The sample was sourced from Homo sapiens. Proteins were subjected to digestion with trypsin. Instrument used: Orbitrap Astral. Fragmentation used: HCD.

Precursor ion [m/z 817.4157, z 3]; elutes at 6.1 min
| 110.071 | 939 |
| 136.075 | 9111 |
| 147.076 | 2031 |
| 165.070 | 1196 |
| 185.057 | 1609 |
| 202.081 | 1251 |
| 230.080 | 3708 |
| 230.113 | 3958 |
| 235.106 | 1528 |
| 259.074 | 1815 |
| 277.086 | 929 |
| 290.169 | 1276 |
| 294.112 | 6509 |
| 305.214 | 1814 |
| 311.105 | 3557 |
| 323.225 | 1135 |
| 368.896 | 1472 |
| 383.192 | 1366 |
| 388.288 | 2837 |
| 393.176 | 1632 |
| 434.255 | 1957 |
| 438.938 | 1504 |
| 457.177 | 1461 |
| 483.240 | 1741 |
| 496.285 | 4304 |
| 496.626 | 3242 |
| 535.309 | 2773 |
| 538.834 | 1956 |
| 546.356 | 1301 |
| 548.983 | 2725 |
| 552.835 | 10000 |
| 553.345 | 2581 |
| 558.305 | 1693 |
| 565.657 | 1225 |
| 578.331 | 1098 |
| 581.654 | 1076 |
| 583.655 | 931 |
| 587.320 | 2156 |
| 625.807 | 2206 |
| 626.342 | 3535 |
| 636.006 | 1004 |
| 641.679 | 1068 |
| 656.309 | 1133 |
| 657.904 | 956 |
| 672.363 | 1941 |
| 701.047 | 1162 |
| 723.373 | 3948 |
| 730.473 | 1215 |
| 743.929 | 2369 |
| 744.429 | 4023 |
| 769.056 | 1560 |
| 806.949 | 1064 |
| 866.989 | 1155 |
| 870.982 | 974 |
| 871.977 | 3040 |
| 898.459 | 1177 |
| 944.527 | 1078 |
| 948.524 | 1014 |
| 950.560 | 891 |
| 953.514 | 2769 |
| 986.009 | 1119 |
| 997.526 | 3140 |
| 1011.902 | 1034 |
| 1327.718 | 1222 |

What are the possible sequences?
[TMTpro]-ETHK[TMTpro]PLGDWSYAYM[Oxidation]Q, confident

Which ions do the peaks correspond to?
| m/z | ion |
|---|---|
| 552.835 | b4++ |
| 136.075 | Imm-Y |
| 294.112 | y2 |
| 744.429 | b8++ isotope |
| 230.113 | y2-CH4SO |
| 997.526 | b12++ |
| 871.977 | b10-NH3++ |
| 535.309 | b2 |
| 953.514 | b11-NH3++ |
| 743.929 | b8++ |
| 147.076 | y1 |
| 434.255 | b1 |
| 672.363 | b3 |
| 305.214 | tag ion |
| 393.176 | y3-CH4SO |
| 457.177 | y3 |
| 383.192 | int PLGD |
| 657.904 | b6++ |
| 110.071 | Imm-H |
| 277.086 | y2-NH3 |